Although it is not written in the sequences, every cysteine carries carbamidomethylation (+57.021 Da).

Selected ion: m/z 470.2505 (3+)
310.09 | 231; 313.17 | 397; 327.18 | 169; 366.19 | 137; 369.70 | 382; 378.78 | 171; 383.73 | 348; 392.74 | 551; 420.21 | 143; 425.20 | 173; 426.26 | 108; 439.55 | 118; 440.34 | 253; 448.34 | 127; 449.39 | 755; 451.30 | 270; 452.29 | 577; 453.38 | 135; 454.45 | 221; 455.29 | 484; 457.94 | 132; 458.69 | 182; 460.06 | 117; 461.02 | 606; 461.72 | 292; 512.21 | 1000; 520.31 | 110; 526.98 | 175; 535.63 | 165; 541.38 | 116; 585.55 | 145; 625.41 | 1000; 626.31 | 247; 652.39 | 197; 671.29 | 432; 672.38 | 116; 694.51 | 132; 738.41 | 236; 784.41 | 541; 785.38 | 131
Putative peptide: GTDKTPALISDYK - 0.99
Elemental formula: C62H101N15O22
Error: +3.6 ppm
Bonds covered: 5 of 12
Protein: DNA topoisomerase 2-beta (TOP2B, Q02880)
Protein's organism: Homo sapiens
Cleavage: one end was not made by the enzyme
Order not shown by the fragments: G1-A7, Y12-K13
Interpreted peaks:
* 310.09 = y2
* 425.20 = y3
* 512.21 = y4
* 625.41 = y5
* 313.17 = y5(2+)
* 738.41 = y6
* 369.70 = y6(2+)
* 671.29 = b7
* 784.41 = b8
* 392.74 = b8(2+)
* 449.39 = b9(2+)
* 327.18 = b7-H2O(2+)
* 383.73 = b8-H2O(2+)
* 440.34 = b9-H2O(2+)
* 541.38 = b11-H2O(2+)
* 626.31 = y5 iso1
* 672.38 = b7 iso1
* 785.38 = b8 iso1

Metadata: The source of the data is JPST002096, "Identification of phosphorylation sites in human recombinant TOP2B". Taxon: Homo sapiens. Sample details: strain: HEK293 (protein source); material: recombinant deubiquitinated TOP2B protein, gel band; treatment: ERK2 kinase; method: nano C18 LC-MS/MS, LTQ-Orbitrap Velos Pro, CID top-10. Protease for the digest: trypsin. The fragments were produced by CID. The fragment scans are low resolution (about ±0.5 m/z).